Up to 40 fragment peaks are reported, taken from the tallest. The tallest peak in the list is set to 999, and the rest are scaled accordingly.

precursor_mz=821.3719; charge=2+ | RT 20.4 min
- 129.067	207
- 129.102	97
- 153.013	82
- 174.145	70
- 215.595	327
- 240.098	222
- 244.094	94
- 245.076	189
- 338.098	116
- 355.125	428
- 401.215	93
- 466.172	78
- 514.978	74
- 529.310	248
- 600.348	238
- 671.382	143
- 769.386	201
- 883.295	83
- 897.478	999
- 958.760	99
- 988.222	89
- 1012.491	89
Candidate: EQDEQDPEAAPERK
Confidence in the match: probable, 90%
Other possibilities: -
Modifications: none
Chemical formula: C66H104N20O29
Calculated mass: 1640.7278 Da
Mass error: +0.9 ppm
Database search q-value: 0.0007
Residues the ladder does not order: E1-Q5, P7-E8, P11-K14
Assignments: 529.310 is y_4; 600.348 is y_5 +A; 671.382 is y_6 +A; 897.478 is y_8 +PE; 1012.491 is y_9 +D; 129.102 is y_1-H2O; 240.098 is b_2-H2O; 355.125 is b_3-H2O; 244.094 is int QD; 245.076 is int DE

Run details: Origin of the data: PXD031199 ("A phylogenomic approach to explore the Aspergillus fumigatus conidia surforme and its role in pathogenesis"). Sample details: material: conidial surface peptides (trypsin shaving); medium: potato dextrose agar. The protease used was trypsin. The mass spectrometer used for acquisition was Q Exactive HF.